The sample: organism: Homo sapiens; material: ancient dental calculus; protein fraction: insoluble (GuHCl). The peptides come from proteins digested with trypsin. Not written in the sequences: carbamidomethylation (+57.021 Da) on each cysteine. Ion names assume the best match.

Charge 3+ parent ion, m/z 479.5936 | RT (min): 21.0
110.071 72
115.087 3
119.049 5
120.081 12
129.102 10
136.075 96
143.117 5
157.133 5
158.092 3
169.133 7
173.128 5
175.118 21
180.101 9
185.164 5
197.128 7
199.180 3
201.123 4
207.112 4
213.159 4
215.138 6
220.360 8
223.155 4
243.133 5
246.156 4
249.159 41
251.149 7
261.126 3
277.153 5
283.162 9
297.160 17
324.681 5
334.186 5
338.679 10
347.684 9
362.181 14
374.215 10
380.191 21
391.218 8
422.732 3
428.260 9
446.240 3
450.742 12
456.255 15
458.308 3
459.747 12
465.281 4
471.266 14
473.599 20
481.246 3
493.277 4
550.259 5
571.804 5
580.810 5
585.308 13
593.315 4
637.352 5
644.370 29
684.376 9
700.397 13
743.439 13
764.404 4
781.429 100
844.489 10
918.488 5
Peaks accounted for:
y1 +R 175.118
y2 +A 246.156
y3 +Q 374.215
y4 +P 471.266
y5 +N 585.308
y6 +V 684.376
y7 +P 781.429
y7²⁺ 391.218
y8 +H 918.488
y8²⁺ 459.747
y10²⁺ +EL 580.810
y11²⁺ +I 637.352
b2 +YI 277.153
y1-NH3 158.092
y7-NH3 764.404
y10-H2O²⁺ 571.804
a2 249.159
internal-PV-CO 169.133
internal-PV 197.128
internal-IE-CO 215.138
internal-LH-CO 223.155
internal-IE 243.133
internal-LH 251.149
internal-HPV 334.186
internal-ELH-H2O 362.181
internal-ELH 380.191
internal-IELH 493.277
imm H 110.071
imm Y 136.075
Assignment: YIELHPVNPQAR - near certain
Mass error: +1.2 ppm; Explained intensity: 65%; Measured neutral mass: 1435.759 Da; Order taken from the database: E3-L4